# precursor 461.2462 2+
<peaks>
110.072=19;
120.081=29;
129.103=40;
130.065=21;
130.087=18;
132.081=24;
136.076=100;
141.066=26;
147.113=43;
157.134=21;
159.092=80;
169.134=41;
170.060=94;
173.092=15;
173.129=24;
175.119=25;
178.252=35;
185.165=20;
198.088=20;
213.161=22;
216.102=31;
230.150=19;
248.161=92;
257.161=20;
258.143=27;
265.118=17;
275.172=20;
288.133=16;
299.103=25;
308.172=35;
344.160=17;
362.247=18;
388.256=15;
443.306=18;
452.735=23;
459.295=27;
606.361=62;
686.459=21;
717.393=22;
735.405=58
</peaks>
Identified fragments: 147.113 y1 +K | 275.172 y2 +Q | 388.256 y3 +L | 459.295 y4 +A | 230.150 y4(2+) | 606.361 y5 +F | 735.405 y6 +E | 129.103 y1-H2O | 130.087 y1-NH3 | 257.161 y2-H2O | 258.143 y2-NH3 | 717.393 y6-H2O | 288.133 a2 | 452.735 parent-NH3(2+) | 120.081 F immonium | 159.092 W immonium
Hits:
#1 WEFALQK, probability 99%
Mods: none
Monoisotopic mass: 920.4756 Da
Error: +2.4 ppm
Backbone bonds with an ion: 6 of 6
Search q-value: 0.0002
Neutral mass: 920.478 Da
Order taken from the database: none

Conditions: The sample originates from Moorella thermoacetica ATCC 39073. Sample details: strain: ATCC 39073. Digestion protease: trypsin. MS instrument: Orbitrap Fusion Lumos | fragmentation: HCD.